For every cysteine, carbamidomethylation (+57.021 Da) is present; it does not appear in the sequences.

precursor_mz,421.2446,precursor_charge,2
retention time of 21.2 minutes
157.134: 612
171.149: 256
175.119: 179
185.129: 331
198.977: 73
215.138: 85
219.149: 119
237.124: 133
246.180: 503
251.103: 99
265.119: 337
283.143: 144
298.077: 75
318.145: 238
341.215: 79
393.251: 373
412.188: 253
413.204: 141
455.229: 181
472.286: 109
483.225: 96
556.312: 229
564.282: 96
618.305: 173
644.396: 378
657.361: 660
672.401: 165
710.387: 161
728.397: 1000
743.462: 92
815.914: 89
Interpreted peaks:
246.180  y2+ +VK
393.251  y3+ +F
556.312  y4+ +Y
657.361  y5+ +T
728.397  y6+ +A
185.129  b2+ +IA
710.387  y6-H2O+
157.134  a2+
237.124  internal-TY-CO
265.119  internal-TY
412.188  internal-TYF
483.225  internal-ATYF
Likeliest peptide: IATYFVK
Confidence in the match: 0.99
Alternatives: n/a
Chemical formula: C42H64N8O10; Error: +0.1 ppm; Share of listed intensity explained: 63%; Backbone bonds with an ion: 5 of 6; Stretches of unproven order: V6-K7

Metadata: Sample species: Nicotiana benthamiana. Proteolysis: trypsin. Data were collected with HCD fragmentation on Q Exactive.